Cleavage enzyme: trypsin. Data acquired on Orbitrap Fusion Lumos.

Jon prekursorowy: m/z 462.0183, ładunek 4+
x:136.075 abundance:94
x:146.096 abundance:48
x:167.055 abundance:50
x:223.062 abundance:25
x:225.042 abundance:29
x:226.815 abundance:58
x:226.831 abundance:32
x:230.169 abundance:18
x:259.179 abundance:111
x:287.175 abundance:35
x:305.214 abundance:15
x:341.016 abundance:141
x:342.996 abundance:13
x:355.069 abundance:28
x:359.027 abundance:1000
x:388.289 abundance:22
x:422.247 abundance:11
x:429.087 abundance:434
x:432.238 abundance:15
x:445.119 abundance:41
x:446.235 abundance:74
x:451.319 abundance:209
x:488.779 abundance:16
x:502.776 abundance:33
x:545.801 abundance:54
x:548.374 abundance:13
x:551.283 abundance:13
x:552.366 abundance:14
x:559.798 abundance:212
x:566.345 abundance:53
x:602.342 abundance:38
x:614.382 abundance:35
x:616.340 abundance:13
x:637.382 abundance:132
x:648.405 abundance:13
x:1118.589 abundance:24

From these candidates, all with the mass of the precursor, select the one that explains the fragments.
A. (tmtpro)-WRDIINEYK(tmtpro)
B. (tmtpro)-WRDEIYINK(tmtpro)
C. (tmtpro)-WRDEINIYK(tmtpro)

Choice C, (tmtpro)-WRDEINIYK(tmtpro).

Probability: 99%
Explained peaks: 451.319 y1, 614.382 y2, 446.235 b4++, 502.776 b5++, 1118.589 b6, 559.798 b6++, 616.340 b7++, 551.283 b6-NH3++, 136.075 imm. Y, 305.214 cleaved tag